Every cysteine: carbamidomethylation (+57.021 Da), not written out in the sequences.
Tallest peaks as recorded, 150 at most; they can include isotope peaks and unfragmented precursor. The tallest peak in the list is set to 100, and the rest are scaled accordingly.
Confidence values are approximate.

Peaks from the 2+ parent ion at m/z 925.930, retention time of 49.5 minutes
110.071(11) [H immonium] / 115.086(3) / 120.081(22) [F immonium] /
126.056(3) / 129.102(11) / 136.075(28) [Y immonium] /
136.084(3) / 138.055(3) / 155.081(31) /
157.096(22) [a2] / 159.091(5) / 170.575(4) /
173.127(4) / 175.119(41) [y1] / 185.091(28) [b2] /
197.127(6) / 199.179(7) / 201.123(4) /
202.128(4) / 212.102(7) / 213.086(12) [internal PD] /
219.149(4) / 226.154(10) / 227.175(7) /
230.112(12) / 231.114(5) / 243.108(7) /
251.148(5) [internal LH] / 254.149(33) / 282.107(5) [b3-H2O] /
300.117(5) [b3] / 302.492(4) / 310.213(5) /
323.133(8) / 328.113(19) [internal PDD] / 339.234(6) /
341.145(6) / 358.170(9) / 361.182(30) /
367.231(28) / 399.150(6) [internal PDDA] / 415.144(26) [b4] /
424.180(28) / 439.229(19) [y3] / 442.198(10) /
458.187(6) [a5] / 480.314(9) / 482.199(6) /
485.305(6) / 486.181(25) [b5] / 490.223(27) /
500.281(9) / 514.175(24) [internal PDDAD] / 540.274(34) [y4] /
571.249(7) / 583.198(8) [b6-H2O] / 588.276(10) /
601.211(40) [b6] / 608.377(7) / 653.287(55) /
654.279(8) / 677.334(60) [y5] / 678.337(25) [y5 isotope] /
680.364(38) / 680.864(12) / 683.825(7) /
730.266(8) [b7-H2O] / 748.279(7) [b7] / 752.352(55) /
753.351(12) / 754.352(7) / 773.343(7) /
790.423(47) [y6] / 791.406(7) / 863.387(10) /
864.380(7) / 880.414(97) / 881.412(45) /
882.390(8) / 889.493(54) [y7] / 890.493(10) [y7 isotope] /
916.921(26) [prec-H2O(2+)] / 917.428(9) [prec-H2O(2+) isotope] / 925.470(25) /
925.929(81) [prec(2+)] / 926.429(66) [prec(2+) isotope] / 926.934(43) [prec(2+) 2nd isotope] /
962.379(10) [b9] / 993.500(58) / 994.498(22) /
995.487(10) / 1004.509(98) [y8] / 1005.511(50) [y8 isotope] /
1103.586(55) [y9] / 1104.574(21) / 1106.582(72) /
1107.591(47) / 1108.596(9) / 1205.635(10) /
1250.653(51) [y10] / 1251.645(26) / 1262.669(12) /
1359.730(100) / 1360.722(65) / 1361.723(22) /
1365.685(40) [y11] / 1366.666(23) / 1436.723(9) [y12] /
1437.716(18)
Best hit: SPDDADFVDVLHTYTR (near certain, 99%)
Elemental formula: C81H119N21O29
Calculated mass: 1849.8483 Da
Organism: Homo sapiens
Precursor neutral mass: 1849.845 Da

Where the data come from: The sample analysed here came from Homo sapiens. Note that fragmentation was by HCD.